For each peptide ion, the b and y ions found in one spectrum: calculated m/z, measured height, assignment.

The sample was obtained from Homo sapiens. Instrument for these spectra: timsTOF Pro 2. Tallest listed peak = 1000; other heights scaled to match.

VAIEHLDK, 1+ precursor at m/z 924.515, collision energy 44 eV
413.239 : 367 = b4
512.283 : 1000 = y4
550.298 : 563 = b5
663.382 : 823 = b6
754.409 : 242 = y6
778.409 : 274 = b7
825.446 : 530 = y7

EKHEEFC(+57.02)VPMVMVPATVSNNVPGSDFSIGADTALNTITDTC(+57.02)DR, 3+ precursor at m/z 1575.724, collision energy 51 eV
395.204 : 420 = b3
551.224 : 656 = y4
653.289 : 446 = b5
666.251 : 610 = y5
767.299 : 400 = y6
943.436 : 1000 = b16²⁺
1095.474 : 46 = y9
1164.026 : 728 = y22²⁺
1279.595 : 56 = y11

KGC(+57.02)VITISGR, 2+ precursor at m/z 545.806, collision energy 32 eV
319.172 : 131 = y3
346.154 : 214 = b3
432.257 : 144 = y4
445.223 : 413 = b4
533.304 : 550 = y5
558.307 : 300 = b5
646.388 : 1000 = y6
659.354 : 45 = b6
745.457 : 511 = y7
772.439 : 132 = b7
859.471 : 124 = b8
905.487 : 229 = y8
962.509 : 647 = y9

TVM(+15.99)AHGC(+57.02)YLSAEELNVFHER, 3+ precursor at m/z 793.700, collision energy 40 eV
344.182 : 431 = y5²⁺
441.220 : 775 = y3
457.746 : 687 = y7²⁺
522.267 : 538 = y8²⁺
525.231 : 477 = b9²⁺
556.255 : 176 = b5
568.747 : 344 = b10²⁺
586.788 : 561 = y9²⁺
588.289 : 1000 = y4
613.276 : 313 = b6
687.357 : 252 = y5
733.308 : 504 = b13²⁺
773.307 : 88 = b7
789.850 : 538 = b14²⁺
801.400 : 977 = y6
846.871 : 397 = b15²⁺
914.484 : 290 = y7
936.370 : 519 = b8
980.952 : 702 = y16²⁺
1016.471 : 256 = y17²⁺
1043.527 : 134 = y8
1049.454 : 210 = b9
1172.569 : 92 = y9
1207.523 : 233 = b11
1330.639 : 393 = y11
1336.566 : 153 = b12
1465.609 : 328 = b13

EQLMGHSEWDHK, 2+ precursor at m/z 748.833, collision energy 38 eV
258.108 : 1000 = b2
284.172 : 649 = y2
399.199 : 524 = y3
502.233 : 260 = b4
559.254 : 229 = b5
585.278 : 260 = y4
696.313 : 567 = b6
714.321 : 779 = y5
783.345 : 428 = b7
801.353 : 368 = y6
938.411 : 216 = y7
995.433 : 446 = y8
1126.474 : 264 = y9
1213.494 : 225 = b10

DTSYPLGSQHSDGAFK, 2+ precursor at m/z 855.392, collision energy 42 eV
422.240 : 1000 = y4
467.177 : 728 = b4
537.267 : 809 = y5
564.230 : 971 = b5
624.299 : 684 = y6
734.336 : 662 = b7
889.416 : 522 = y8
976.448 : 831 = y9
1033.470 : 257 = y10
1146.554 : 338 = y11
1243.607 : 809 = y12
1416.603 : 412 = b14

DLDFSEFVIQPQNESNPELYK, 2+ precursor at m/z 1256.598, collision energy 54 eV
310.176 : 675 = y2
344.145 : 588 = b3
491.214 : 411 = b4
552.303 : 211 = y4
578.246 : 440 = b5
649.356 : 866 = y5
707.288 : 278 = b6
763.398 : 139 = y6
850.430 : 134 = y7
854.357 : 373 = b7
953.425 : 641 = b8
979.473 : 225 = y8
1066.509 : 330 = b9
1093.516 : 254 = y9
1194.568 : 244 = b10
1318.627 : 1000 = y11
1446.686 : 387 = y12
1559.770 : 220 = y13
1658.838 : 230 = y14

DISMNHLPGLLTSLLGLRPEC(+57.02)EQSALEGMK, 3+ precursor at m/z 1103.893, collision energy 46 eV
335.175 : 461 = y3
464.217 : 323 = y4
561.234 : 410 = b5
698.293 : 364 = b6
811.377 : 456 = b7
1079.588 : 261 = b20²⁺
1250.151 : 1000 = y23²⁺

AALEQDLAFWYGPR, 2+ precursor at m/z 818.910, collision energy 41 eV
385.208 : 405 = b4
492.257 : 815 = y4
628.294 : 994 = b6
678.336 : 925 = y5
812.415 : 1000 = b8
825.404 : 625 = y6
896.441 : 937 = y7
1009.525 : 231 = y8
1124.552 : 827 = y9
1252.611 : 231 = y10
1365.647 : 243 = b12
1381.654 : 387 = y11

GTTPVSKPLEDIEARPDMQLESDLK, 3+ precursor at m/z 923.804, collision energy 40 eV
260.197 : 530 = y2
543.277 : 551 = b6
701.853 : 564 = y12²⁺
768.425 : 162 = b8
822.917 : 466 = y14²⁺
963.482 : 269 = y8
1010.552 : 235 = b10
1050.020 : 1000 = y18²⁺
1114.067 : 226 = y19²⁺
1125.579 : 269 = b11
1154.578 : 534 = b21²⁺
1157.583 : 363 = y20²⁺
1198.094 : 658 = b22²⁺
1255.608 : 179 = b23²⁺
1255.644 : 295 = y22²⁺

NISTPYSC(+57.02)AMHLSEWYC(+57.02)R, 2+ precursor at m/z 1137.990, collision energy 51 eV
315.166 : 378 = b3
335.150 : 1000 = y2
416.214 : 372 = b4
498.213 : 553 = y3
684.292 : 819 = y4
813.335 : 532 = y5
900.367 : 441 = y6
1150.510 : 500 = y8
1262.529 : 553 = b11
1281.550 : 271 = y9
1352.587 : 521 = y10